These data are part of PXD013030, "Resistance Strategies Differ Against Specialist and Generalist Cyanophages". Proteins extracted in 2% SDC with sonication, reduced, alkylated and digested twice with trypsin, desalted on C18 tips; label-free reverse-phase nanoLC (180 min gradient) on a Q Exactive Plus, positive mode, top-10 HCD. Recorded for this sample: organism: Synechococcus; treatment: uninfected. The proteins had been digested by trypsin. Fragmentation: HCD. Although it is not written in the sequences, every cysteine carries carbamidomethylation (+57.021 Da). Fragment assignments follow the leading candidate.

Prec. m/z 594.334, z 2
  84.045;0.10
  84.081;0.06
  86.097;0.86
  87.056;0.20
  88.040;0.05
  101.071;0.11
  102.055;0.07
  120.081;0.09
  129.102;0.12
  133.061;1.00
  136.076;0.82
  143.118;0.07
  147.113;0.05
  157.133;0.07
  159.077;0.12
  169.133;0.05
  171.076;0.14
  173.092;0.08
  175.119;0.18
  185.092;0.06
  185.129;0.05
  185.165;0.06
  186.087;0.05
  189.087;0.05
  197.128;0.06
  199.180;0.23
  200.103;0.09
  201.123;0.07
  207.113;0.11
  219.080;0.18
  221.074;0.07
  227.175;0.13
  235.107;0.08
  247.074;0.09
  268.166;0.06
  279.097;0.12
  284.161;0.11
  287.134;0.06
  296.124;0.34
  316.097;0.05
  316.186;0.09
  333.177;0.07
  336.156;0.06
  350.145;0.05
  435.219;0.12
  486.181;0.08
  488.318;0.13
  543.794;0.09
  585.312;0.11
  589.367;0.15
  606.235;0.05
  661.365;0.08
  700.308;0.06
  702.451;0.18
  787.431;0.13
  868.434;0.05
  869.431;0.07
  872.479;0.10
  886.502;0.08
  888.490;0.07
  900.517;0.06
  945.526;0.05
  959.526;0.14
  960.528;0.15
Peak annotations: [(86.10, "L/I immonium"), (87.06, "N immonium"), (171.08, "b2-H2O"), (787.43, "y7"), (129.10, "y1-H2O"), (101.07, "Q immonium"), (284.16, "b3-H2O"), (84.05, "E-H2O immonium"), (886.50, "y8"), (333.18, "y3"), (102.06, "E immonium"), (84.08, "K-NH3 immonium"), (147.11, "y1"), (189.09, "b2")]
What it could be:
1) STLVNQLVGEK (0.99)
Modified residues: none | Chemical formula: C51H90N14O18 | Calculated mass: 1186.6558 Da | Backbone bonds with an ion: 5 of 10 | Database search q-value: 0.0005